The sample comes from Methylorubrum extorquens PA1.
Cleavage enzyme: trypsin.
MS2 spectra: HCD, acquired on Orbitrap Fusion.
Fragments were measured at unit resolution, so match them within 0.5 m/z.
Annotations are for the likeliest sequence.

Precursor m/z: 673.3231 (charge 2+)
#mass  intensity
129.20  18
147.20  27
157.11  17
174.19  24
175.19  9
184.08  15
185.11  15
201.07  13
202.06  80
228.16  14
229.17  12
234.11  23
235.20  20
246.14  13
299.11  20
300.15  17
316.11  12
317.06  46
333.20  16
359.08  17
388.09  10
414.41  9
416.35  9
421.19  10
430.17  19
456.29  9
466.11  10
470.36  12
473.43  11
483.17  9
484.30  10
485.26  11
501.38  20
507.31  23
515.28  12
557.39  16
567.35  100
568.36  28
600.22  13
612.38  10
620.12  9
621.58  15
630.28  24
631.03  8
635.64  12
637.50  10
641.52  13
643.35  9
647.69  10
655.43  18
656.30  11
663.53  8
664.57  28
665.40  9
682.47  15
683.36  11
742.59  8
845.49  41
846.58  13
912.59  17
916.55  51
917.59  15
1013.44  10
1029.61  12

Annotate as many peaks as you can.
{"y1": 147.20, "y2": 234.11, "y3": 333.20, "y4": 470.36, "y5": 567.35, "y6": 682.47, "y7": 845.49, "y8": 916.55, "y9": 1029.61, "y9^2+": 515.28, "b2": 202.06, "b3": 317.06, "b4": 430.17, "b5": 501.38, "b9": 1013.44, "y1-H2O": 129.20, "b2-H2O": 184.08, "b2-NH3": 185.11, "b3-H2O": 299.11, "b5-H2O": 483.17, "b5-NH3": 484.30, "a2": 174.19, "p-H2O^2+": 664.57, "y5 M+1": 568.36, "y7 M+1": 846.58, "y8 M+1": 917.59}

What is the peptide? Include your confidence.
NSDLAYDPHVSK
Match confidence: secure

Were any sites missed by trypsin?
No, none.

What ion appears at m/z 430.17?
Ion b4 is the peak at m/z 430.17: the first 4 residues (NSDL), charge 1+.

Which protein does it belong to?
Oxidoreductase, FAD-binding subunit putative molybdopterin oxidoreductase, xanthine dehydrogenase family (TK0001_2970, A0A2N9AQK4), residues 75 to 86; it is shared, with other genes numbering 2.

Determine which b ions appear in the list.
b2, b3, b4, b5 and b9.